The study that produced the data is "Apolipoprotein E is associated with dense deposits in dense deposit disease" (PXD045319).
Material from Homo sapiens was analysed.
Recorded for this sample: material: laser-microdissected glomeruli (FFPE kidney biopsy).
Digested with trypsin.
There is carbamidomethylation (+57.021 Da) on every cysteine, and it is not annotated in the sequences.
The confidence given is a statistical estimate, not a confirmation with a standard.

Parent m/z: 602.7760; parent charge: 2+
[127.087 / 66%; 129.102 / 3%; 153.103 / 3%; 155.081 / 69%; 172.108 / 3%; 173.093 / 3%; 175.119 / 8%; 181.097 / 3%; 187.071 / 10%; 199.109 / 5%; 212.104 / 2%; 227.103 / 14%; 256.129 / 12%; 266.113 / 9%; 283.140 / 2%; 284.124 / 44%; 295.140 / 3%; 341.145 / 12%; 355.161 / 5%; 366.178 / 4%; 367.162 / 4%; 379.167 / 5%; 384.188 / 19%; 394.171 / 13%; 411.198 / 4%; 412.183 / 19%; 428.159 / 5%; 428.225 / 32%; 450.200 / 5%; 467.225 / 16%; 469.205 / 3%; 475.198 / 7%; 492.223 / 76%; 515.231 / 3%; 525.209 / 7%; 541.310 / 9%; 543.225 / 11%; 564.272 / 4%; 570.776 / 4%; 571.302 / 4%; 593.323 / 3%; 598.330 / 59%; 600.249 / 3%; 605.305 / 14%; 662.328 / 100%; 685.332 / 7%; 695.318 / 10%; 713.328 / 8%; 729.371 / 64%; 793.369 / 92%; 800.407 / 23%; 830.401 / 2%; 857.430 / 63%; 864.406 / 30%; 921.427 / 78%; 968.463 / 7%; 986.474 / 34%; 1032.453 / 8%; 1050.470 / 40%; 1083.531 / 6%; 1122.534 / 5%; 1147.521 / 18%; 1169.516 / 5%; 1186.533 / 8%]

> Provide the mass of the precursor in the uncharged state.
1203.537 Da, i.e. (m/z − 1.00728) × 2.

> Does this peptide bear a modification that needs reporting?
Yes. Modification list: oxidation on P9 and oxidation on M11.

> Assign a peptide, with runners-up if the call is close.
1) GPEGAMGLP[+15.9949]GM[+15.9949]R: confident, 99%

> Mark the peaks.
175.119,y1
492.223,y4
605.305,y5
662.328,y6
793.369,y7
864.406,y8
921.427,y9
1050.470,y10
1147.521,y11
155.081,b2
284.124,b3
341.145,b4
412.183,b5
543.225,b6
600.249,b7
713.328,b8
428.225,y4-CH4SO
475.198,y4-NH3
541.310,y5-CH4SO
598.330,y6-CH4SO
729.371,y7-CH4SO
800.407,y8-CH4SO
857.430,y9-CH4SO
986.474,y10-CH4SO
1032.453,y10-H2O
1083.531,y11-CH4SO
266.113,b3-H2O
394.171,b5-H2O
525.209,b6-H2O
695.318,b8-H2O
127.087,a2
256.129,a3
384.188,a5
515.231,a6
685.332,a8
570.776,parent-CH4SO++
187.071,int(EG)
199.109,int(PE-CO)
227.103,int(PE)
355.161,int(PEGA)

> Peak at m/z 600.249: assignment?
m/z 600.249 corresponds to b7, i.e. the first 7 residues (GPEGAMG), charge 1+.

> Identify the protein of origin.
Collagen alpha-4(IV) chain (COL4A4, P53420), residues 1389 to 1400.